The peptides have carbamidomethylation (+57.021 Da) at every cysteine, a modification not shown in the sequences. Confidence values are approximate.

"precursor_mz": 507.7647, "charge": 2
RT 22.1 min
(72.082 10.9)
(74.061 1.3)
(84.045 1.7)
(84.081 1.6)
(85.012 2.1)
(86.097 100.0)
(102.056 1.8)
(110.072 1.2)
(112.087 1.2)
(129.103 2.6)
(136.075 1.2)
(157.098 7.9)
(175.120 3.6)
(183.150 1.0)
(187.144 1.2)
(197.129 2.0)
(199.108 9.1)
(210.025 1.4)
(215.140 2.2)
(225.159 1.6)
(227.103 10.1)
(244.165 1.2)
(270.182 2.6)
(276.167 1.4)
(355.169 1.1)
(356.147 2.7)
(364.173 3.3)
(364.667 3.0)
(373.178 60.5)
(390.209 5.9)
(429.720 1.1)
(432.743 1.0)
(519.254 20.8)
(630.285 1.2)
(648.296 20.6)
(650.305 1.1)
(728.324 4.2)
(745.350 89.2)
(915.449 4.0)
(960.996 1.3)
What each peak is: 175.120 [y1 +R] | 390.209 [y3 +QS] | 519.254 [y4 +E] | 648.296 [y5 +E] | 745.350 [y6 +P] | 373.178 [y6++] | 429.720 [y7++ +I] | 915.449 [y8 +G] | 157.098 [b2 +VG] | 270.182 [b3 +I] | 630.285 [y5-H2O] | 728.324 [y6-NH3] | 364.173 [y6-H2O++] | 364.667 [y6-NH3++] | 129.103 [a2] | 199.108 [int PE-CO] | 227.103 [int PE] | 356.147 [int PEE] | 72.082 [imm(V)] | 84.045 [imm(E-H2O)] | 86.097 [imm(L/I)] | 102.056 [imm(E)] | 112.087 [imm(R-NH3)]
Best hit: VGIPEEQSR (prob. 99%)
Mods: none
Formula: C42H71N13O16
Mass error: +0.7 ppm
Protein: Sphingolipid C9-methyltransferase 2 (MT2, I1RNL0)
Location: 304-312
Order not shown by the fragments: Q7-S8

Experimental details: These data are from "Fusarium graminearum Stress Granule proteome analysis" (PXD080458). Biological source: Fusarium graminearum. Protease used: trypsin. Acquired on Q Exactive.